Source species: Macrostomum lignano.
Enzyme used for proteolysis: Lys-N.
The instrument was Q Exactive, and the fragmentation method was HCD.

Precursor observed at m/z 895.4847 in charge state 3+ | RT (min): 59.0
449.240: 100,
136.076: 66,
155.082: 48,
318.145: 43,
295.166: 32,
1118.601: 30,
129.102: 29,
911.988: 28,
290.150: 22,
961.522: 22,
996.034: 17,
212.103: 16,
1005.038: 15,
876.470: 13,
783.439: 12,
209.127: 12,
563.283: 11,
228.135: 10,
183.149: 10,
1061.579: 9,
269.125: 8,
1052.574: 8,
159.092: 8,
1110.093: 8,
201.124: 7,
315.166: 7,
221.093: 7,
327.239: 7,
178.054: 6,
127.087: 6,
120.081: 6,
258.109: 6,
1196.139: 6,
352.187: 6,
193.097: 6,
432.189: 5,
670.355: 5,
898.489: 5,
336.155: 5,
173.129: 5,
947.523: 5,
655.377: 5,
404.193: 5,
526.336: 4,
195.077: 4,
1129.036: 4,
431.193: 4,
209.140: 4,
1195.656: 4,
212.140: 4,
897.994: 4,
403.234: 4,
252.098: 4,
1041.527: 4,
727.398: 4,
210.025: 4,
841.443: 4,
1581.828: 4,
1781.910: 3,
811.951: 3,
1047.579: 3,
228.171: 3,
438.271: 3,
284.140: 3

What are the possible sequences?
KVVQAEGEAEAARLIGEAVSLNPGYL - 0.99

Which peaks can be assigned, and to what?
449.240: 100 [y(4)],
136.076: 66 [imm Y],
155.082: 48 [internal PG],
318.145: 43 [internal PGY],
295.166: 32 [y(2)],
1118.601: 30 [b(22)^2],
129.102: 29 [unassigned],
911.988: 28 [b(18)^2],
290.150: 22 [unassigned],
961.522: 22 [b(19)^2],
996.034: 17 [b(20)-H2O^2],
212.103: 16 [internal NP],
1005.038: 15 [b(20)^2],
876.470: 13 [b(17)^2],
783.439: 12 [b(15)^2],
209.127: 12 [unassigned],
563.283: 11 [y(5)],
228.135: 10 [internal VQ],
183.149: 10 [unassigned],
1061.579: 9 [b(21)^2],
269.125: 8 [internal NPG],
1052.574: 8 [b(21)-H2O^2],
159.092: 8 [unassigned],
1110.093: 8 [b(22)-NH3^2],
201.124: 7 [internal SL],
315.166: 7 [internal SLN],
221.093: 7 [internal GY],
327.239: 7 [b(3)],
178.054: 6 [unassigned],
127.087: 6 [internal PG-CO],
120.081: 6 [unassigned],
258.109: 6 [internal AEG],
1196.139: 6 [unassigned],
352.187: 6 [y(3)],
193.097: 6 [internal GY-CO],
432.189: 5 [internal NPGY],
670.355: 5 [b(13)^2],
898.489: 5 [unassigned],
336.155: 5 [unassigned],
173.129: 5 [internal SL-CO],
947.523: 5 [unassigned],
655.377: 5 [b(6)],
404.193: 5 [unassigned],
526.336: 4 [b(5)],
195.077: 4 [unassigned],
1129.036: 4 [unassigned],
431.193: 4 [unassigned],
209.140: 4 [unassigned],
1195.656: 4 [unassigned],
212.140: 4 [unassigned],
897.994: 4 [unassigned],
403.234: 4 [unassigned],
252.098: 4 [unassigned],
1041.527: 4 [b(10)],
727.398: 4 [unassigned],
210.025: 4 [unassigned],
841.443: 4 [b(8)],
1581.828: 4 [unassigned],
1781.910: 3 [unassigned],
811.951: 3 [b(16)^2],
1047.579: 3 [unassigned],
228.171: 3 [b(2)],
438.271: 3 [b(4)-NH3],
284.140: 3 [unassigned]